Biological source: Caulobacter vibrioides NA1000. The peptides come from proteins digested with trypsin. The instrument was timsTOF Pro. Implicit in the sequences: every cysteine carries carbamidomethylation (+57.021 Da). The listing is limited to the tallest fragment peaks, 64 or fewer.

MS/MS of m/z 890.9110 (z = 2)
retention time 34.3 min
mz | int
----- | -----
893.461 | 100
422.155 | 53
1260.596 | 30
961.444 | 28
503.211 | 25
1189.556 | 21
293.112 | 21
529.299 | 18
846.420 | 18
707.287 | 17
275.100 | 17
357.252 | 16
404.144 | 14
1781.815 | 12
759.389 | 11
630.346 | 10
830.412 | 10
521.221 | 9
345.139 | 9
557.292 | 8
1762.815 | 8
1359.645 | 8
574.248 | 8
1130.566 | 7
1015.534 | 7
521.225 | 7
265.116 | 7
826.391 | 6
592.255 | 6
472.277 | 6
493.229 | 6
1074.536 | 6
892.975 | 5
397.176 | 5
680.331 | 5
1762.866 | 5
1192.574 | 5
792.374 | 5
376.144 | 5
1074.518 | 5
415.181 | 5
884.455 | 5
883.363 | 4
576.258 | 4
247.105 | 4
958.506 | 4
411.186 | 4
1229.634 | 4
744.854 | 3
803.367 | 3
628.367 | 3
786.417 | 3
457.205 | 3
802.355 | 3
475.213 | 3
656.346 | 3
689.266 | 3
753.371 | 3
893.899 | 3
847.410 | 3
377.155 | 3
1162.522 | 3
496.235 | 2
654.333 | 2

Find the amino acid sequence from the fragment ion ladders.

The precursor is at m/z 890.9110, its charge is 2+, and its neutral mass is 1779.807 Da.

y ions, from the C-terminus, starting at water plus a proton (19.018):
y? 357.252: +338.234 = residues not identified by this step
y? 472.277: +115.025 = D
y? 529.299: +57.022 = G
y? 630.346: +101.047 = T
y? 759.389: +129.043 = E
y? 846.420: +87.031 = S
y? 961.444: +115.024 = D
y? 1074.536: +113.092 = L/I
y? 1189.556: +115.020 = D
y? 1260.596: +71.040 = A
y? 1359.645: +99.049 = V
From the last y ion up to MH+: 421.17 = residues not identified by this step

b series, read from the N-terminus, starting from a proton (1.007):
b2 293.112: +292.105 = maybe E + Y; order not shown
b3 422.155: +129.043 = E
b4 521.225: +99.070 = V
b5 592.255: +71.030 = A
b6 707.287: +115.032 = D

Combined: {292.105}EVADLDSETGD{338.234}. These steps give only the mass of each gap. L is written for L/I.

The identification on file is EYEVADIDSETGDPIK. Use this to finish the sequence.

292.105 Da is EY, whose residues add up to 292.106.
338.234 Da is PIK, whose residues add up to 338.232.
Calculated mass 1779.805 Da; observed 1779.807 Da.

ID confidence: 99%
Fragment ions: 357.252 -> y3+, 472.277 -> y4+, 529.299 -> y5+, 630.346 -> y6+, 759.389 -> y7+, 846.420 -> y8+, 961.444 -> y9+, 1074.536 -> y10+, 1189.556 -> y11+, 1260.596 -> y12+, 1359.645 -> y13+, 680.331 -> y13++, 744.854 -> y14++, 826.391 -> y15++, 293.112 -> b2+, 422.155 -> b3+, 521.225 -> b4+, 592.255 -> b5+, 707.287 -> b6+, 275.100 -> b2-H2O+, 404.144 -> b3-H2O+, 503.211 -> b4-H2O+, 574.248 -> b5-H2O+, 802.355 -> b7-H2O+, 265.116 -> a2+, 493.229 -> a4+, 415.181 -> internal EVAD